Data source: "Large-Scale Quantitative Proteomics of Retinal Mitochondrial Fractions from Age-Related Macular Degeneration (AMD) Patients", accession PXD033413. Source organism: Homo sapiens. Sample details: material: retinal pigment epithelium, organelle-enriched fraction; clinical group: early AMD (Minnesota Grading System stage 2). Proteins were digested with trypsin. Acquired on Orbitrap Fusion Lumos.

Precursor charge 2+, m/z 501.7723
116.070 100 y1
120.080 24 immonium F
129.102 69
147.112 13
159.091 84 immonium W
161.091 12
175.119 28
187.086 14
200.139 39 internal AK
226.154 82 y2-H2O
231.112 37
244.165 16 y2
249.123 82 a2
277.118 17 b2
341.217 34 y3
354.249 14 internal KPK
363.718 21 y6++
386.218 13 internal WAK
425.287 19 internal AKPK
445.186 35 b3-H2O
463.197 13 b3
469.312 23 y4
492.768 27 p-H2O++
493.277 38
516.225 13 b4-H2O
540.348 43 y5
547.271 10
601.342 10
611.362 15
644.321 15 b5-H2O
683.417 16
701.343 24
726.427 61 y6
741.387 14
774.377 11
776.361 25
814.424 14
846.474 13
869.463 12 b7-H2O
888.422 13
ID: EFWAKPKP, 99%
PTMs: none | Formula: C50H71N11O11 | Calculated mass: 1001.5335 Da | Error: -3.4 ppm | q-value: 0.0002 | Organism: Homo sapiens | Measured neutral mass: 1001.530 Da | Order taken from the database: E1-F2